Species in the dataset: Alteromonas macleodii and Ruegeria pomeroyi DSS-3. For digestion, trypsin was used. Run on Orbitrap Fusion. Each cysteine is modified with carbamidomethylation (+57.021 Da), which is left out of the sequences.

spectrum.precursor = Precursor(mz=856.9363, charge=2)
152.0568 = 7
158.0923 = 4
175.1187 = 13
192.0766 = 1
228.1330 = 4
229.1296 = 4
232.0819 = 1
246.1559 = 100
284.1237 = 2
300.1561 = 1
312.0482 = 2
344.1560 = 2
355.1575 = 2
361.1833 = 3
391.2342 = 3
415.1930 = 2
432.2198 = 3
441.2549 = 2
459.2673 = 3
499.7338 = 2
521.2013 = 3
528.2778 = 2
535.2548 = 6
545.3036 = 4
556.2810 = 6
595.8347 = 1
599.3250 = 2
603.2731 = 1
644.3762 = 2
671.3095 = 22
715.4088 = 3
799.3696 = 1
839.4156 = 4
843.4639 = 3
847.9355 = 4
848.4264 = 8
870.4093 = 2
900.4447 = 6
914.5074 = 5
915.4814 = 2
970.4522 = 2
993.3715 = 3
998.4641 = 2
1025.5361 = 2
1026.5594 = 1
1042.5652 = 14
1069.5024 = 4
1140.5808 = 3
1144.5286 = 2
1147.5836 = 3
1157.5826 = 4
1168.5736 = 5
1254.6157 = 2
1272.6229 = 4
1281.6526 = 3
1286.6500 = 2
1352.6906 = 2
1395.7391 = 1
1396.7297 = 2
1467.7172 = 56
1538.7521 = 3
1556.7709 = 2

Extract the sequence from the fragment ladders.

The precursor, m/z 856.9363 with charge state 2+, has neutral mass 1711.858 Da.

The y series is read from the C-terminus and starts from water plus a proton (19.018):
y1 175.1187: +156.1009 = R
y2 246.1559: +71.0372 = A
y3 361.1833: +115.0274 = D
y4 432.2198: +71.0365 = A
y5 545.3036: +113.0838 = L/I
y6 644.3762: +99.0726 = V
y7 715.4088: +71.0326 = A
y8 843.4639: +128.0551 = Q
y9 914.5074: +71.0435 = A
y10 1042.5652: +128.0578 = Q
y11 1157.5826: +115.0174 = D
y12 1272.6229: +115.0403 = D
Last y ion to MH+: 440.24 = residues not identified by this step

Reading from the N-terminal end, the b series starts at a proton (1.007):
b2 228.1330: +227.1257 = a mass that would fit A + R, or L/I + N, or Q + V
b4 441.2549: +213.1219 = a mass that would fit G + R, or N + V
b5 556.2810: +115.0261 = D
b6 671.3095: +115.0285 = D
b7 799.3696: +128.0601 = Q
b8 870.4093: +71.0397 = A
b9 998.4641: +128.0548 = Q
b10 1069.5024: +71.0383 = A
b11 1168.5736: +99.0712 = V
b12 1281.6526: +113.0790 = L/I
b13 1352.6906: +71.0380 = A
b14 1467.7172: +115.0266 = D
b15 1538.7521: +71.0349 = A
From the last b ion to the whole peptide (MH+ - H2O): 156.10 = R

These singly charged ions give only part of the sequence: <gap 227.1257><gap 213.1219>DDQAQAVLADAR. I and L are not distinguished.

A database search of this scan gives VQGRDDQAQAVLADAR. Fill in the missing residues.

Gap 227.1257 -> VQ (227.127)
Gap 213.1219 -> GR (213.123)
Its calculated mass is 1711.860 Da, and the precursor gives 1711.858.

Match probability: 0.99
Fragment annotation: [(158.0923, "y1-NH3"), (175.1187, "y1"), (228.1330, "b2"), (229.1296, "y2-NH3"), (246.1559, "y2"), (300.1561, "internal LAD"), (344.1560, "y3-NH3"), (361.1833, "y3"), (415.1930, "y4-NH3"), (432.2198, "y4"), (441.2549, "b4"), (499.7338, "b9(2+)"), (528.2778, "y5-NH3"), (535.2548, "b10(2+)"), (545.3036, "y5"), (556.2810, "b5"), (644.3762, "y6"), (671.3095, "b6"), (715.4088, "y7"), (799.3696, "b7"), (843.4639, "y8"), (847.9355, "precursor-H2O(2+)"), (848.4264, "precursor-NH3(2+)"), (870.4093, "b8"), (914.5074, "y9"), (998.4641, "b9"), (1025.5361, "y10-NH3"), (1042.5652, "y10"), (1069.5024, "b10"), (1140.5808, "a11"), (1157.5826, "y11"), (1168.5736, "b11"), (1254.6157, "y12-H2O"), (1272.6229, "y12"), (1281.6526, "b12"), (1352.6906, "b13"), (1467.7172, "b14"), (1538.7521, "b15")]